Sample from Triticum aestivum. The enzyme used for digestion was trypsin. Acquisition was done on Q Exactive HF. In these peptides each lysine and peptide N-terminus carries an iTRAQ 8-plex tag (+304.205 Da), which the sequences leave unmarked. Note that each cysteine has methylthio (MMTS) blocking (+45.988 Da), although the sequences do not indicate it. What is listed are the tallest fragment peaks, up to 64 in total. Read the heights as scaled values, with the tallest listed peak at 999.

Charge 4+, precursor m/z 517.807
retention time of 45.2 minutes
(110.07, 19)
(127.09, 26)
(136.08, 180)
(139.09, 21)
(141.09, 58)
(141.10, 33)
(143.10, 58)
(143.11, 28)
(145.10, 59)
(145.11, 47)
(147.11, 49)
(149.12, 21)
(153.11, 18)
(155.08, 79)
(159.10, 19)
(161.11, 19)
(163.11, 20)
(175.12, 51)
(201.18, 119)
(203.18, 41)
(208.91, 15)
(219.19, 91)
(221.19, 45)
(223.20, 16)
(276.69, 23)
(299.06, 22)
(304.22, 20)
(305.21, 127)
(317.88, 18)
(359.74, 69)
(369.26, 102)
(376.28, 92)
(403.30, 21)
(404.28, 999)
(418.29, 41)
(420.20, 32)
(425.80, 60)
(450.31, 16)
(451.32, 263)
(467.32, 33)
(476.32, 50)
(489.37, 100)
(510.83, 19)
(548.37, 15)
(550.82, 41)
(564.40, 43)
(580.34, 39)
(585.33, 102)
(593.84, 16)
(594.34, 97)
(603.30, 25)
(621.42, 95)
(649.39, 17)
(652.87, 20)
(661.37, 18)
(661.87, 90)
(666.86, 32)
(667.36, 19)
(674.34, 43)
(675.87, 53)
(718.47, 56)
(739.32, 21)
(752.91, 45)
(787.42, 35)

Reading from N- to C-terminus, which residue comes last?
Lysine, K.

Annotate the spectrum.
y1: 451.32
y2: 564.40
y3: 621.42
y4: 718.47
y4^2+: 359.74
b1^2+: 369.26
b2^2+: 425.80
b3^2+: 476.32
b4^2+: 550.82
b5^2+: 594.34
b6^2+: 675.87
b8^2+: 752.91
b3-18^2+: 467.32
b5-18^2+: 585.33
b6-18^2+: 666.86
b6-17^2+: 667.36
imm. Y: 136.08
intact tag: 305.21

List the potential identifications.
KLTCSYPGIK
Estimated probability: 99%

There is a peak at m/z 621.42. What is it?
m/z 621.42 = y3; the last 3 residues (GIK), charge 1+.